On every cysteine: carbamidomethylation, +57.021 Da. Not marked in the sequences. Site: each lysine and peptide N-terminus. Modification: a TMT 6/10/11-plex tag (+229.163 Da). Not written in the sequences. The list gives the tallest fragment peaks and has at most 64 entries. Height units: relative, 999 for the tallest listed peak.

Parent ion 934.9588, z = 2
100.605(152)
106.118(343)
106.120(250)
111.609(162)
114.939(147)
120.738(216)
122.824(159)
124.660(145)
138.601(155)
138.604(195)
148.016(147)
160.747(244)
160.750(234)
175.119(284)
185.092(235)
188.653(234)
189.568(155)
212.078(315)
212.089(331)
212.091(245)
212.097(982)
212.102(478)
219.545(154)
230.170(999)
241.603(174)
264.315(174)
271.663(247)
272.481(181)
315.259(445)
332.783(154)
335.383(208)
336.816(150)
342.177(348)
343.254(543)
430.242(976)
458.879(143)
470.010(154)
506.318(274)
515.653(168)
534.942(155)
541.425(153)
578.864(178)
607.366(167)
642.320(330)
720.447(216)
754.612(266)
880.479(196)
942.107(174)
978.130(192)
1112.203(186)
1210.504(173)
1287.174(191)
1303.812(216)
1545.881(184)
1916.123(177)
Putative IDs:
1. LYTLCMTDPDAPSR - 0.99
PTMs: only the fixed ones | Calculated monoisotopic mass: 1867.9011 Da | Precursor error: +1.0 ppm | Intensity explained: 33% | Protein's organism: Drosophila melanogaster | Measured neutral mass: 1867.903 Da | Stretches of unproven order: M6-D8, P9-D10, A11-S13
Matched peaks:
- 175.119: y1
- 430.242: y4
- 642.320: y6
- 343.254: b1
- 506.318: b2
- 607.366: b3
- 720.447: b4
- 880.479: b5
- 342.177: y3-17
- 315.259: a1
- 230.170: cleaved tag

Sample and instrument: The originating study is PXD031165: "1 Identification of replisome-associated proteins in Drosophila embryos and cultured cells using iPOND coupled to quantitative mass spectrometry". The sample was prepared from Drosophila melanogaster. Experimental condition: material: whole embryos; time: 3-5 h after egg laying (post-MZT); extract: iPOND streptavidin pull-down of EdU-labelled nascent chromatin; multiplexed conditions: EdU pulse and thymidine chase replicates. The enzyme used for digestion was trypsin. Fragmentation was done with HCD.